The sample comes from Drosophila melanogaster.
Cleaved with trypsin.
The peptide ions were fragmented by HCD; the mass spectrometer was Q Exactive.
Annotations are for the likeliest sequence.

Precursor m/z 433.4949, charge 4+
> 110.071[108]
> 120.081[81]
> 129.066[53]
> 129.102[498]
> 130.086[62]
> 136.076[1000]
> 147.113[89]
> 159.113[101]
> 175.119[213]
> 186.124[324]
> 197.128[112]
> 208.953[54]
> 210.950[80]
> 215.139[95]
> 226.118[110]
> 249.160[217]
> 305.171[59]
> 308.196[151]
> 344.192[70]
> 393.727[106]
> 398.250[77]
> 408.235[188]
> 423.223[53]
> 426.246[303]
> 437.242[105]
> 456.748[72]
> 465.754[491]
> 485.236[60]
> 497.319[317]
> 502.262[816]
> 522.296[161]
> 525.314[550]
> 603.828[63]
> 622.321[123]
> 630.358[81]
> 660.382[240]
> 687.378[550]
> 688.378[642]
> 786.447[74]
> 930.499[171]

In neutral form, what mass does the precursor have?
1729.950 Da, which is the difference m/z − 1.00728 multiplied by 4.

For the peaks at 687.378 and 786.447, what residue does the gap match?
The peaks are 99.069 apart, matching valine (V) with residue mass 99.068.

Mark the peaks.
175.119 y1 | 502.262 y4 | 630.358 y5 | 687.378 y6 | 344.192 y6++ | 786.447 y7 | 393.727 y7++ | 437.242 y8++ | 930.499 y9 | 465.754 y9++ | 522.296 y10++ | 603.828 y11++ | 426.246 b4 | 525.314 b5 | 688.378 b6 | 485.236 y4-NH3 | 456.748 y9-H2O++ | 408.235 b4-H2O | 398.250 a4 | 497.319 a5 | 660.382 a6 | 186.124 int. GK | 136.076 Imm-Y

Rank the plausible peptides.
RPATVYIGSVGKPTER, 99%

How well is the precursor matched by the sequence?
Theory gives m/z 433.4942; the error is then +1.7 ppm.

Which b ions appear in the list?
b4, b5 and b6.

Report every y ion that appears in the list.
y1, y4, y5, y6, y7, y8, y9, y10 and y11.